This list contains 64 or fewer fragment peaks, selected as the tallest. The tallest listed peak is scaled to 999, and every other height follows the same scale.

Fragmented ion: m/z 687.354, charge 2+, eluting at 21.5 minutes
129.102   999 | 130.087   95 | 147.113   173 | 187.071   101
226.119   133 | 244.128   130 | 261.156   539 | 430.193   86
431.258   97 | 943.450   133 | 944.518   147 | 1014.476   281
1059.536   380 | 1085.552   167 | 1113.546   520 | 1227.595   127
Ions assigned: 129.102 (y1-H2O); 130.087 (y1-NH3); 147.113 (y1); 187.071 (b2); 244.128 (y2-NH3); 261.156 (y2); 430.193 (b4); 431.258 (y4); 943.450 (b8); 944.518 (y8); 1014.476 (b9); 1059.536 (y9); 1085.552 (a10); 1113.546 (b10); 1227.595 (b11)
Peptide: GEKDELRDAVNK (prob. 99%)
Modified residues: none; Elemental formula: C56H96N18O22; Calculated monoisotopic mass: 1372.6947 Da; Matched intensity: 97%

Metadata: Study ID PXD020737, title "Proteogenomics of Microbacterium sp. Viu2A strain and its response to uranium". Sampled organism(s): Microbacterium sp. Experimental condition: strain: Viu2A. Digestion was done with trypsin. Acquired on Q Exactive HF.